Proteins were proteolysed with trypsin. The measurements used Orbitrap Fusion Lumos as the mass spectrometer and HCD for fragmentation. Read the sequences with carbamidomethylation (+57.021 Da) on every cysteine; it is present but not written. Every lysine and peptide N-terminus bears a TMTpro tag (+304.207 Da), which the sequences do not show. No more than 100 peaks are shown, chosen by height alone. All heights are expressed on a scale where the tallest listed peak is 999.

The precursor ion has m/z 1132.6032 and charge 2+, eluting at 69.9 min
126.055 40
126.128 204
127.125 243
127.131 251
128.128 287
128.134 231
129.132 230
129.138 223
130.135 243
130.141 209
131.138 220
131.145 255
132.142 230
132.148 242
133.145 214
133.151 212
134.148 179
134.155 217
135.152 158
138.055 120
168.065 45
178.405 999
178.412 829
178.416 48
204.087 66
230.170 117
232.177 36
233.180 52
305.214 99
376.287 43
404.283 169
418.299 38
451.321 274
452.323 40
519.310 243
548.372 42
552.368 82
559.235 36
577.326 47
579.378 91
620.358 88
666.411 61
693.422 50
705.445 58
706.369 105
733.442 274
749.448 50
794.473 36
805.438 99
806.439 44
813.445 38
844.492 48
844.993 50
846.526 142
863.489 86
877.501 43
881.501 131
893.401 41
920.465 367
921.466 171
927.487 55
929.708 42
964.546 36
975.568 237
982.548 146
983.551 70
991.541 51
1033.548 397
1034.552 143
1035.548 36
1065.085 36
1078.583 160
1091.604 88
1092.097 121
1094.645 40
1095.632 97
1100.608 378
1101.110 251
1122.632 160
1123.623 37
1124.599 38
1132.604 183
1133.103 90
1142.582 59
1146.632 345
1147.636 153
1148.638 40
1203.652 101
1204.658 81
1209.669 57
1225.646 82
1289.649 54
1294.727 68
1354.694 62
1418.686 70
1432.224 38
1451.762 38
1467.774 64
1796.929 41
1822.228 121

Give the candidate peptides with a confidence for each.
VDTILEFSQNM(ox)NTK 99%

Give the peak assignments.
451.321  y1+
552.368  y2+
666.411  y3+
813.445  y4+
927.487  y5+
1142.582  y7+
1289.649  y8+
1418.686  y9+
404.283  b1+
519.310  b2+
620.358  b3+
733.442  b4+
846.526  b5+
975.568  b6+
1122.632  b7+
1209.669  b8+
1451.762  b10+
749.448  y4-CH4SO+
863.489  y5-CH4SO+
1078.583  y7-CH4SO+
1225.646  y8-CH4SO+
1354.694  y9-CH4SO+
1467.774  y10-CH4SO+
1796.929  y13-CH4SO+
376.287  a1+
705.445  a4+
1094.645  a7+
1100.608  prec-CH4SO++
1132.604  prec++
305.214  cleaved tag
126.128  reporter
127.125  reporter
127.131  reporter
128.128  reporter
128.134  reporter
129.132  reporter
129.138  reporter
130.135  reporter
130.141  reporter
131.138  reporter
131.145  reporter
132.142  reporter
132.148  reporter
133.145  reporter
133.151  reporter
134.148  reporter
134.155  reporter
135.152  reporter
452.323  y1+ iso1
1101.110  prec-CH4SO++ iso1
1133.103  prec++ iso1

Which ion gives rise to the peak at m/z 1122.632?
The peak at m/z 1122.632 is assigned to b7+, which represents the first 7 residues (VDTILEF), charge 1+.

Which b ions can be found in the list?
b1, b2, b3, b4, b5, b6, b7, b8 and b10.

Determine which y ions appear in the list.
y1, y2, y3, y4, y5, y7, y8 and y9.